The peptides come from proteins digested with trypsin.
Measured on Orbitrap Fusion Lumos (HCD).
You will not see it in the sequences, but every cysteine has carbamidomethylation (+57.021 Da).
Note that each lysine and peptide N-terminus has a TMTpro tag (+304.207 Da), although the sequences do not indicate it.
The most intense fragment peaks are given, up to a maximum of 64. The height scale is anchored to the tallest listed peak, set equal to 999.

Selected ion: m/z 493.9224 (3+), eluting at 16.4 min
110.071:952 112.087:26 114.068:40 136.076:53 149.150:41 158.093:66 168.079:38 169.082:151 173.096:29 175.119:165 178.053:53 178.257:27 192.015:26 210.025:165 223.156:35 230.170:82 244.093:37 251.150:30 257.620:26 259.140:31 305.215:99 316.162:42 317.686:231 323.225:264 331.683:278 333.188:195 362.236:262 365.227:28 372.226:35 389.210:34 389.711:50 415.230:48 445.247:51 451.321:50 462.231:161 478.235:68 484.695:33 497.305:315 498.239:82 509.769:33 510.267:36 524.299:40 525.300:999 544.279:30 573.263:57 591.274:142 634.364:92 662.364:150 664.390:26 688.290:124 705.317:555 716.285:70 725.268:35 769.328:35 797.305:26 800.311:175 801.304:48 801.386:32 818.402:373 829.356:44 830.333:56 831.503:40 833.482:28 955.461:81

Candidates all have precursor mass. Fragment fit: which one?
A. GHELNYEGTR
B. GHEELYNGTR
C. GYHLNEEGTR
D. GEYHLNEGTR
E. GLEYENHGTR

The answer is C, GYHLNEEGTR.

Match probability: 0.99
Peak labels: 175.119 [y1], 333.188 [y3], 462.231 [y4], 591.274 [y5], 705.317 [y6], 818.402 [y7], 955.461 [y8], 478.235 [y8++], 362.236 [b1], 525.300 [b2], 662.364 [b3], 331.683 [b3++], 445.247 [b5++], 509.769 [b6++], 158.093 [y1-NH3], 259.140 [y2-NH3], 316.162 [y3-NH3], 573.263 [y5-H2O], 688.290 [y6-NH3], 497.305 [a2], 634.364 [a3], 223.156 [int HL-CO], 244.093 [int NE], 251.150 [int HL], 110.071 [imm. H], 112.087 [imm. R-NH3], 136.076 [imm. Y], 305.215 [intact tag], 510.267 [b6++ isotope]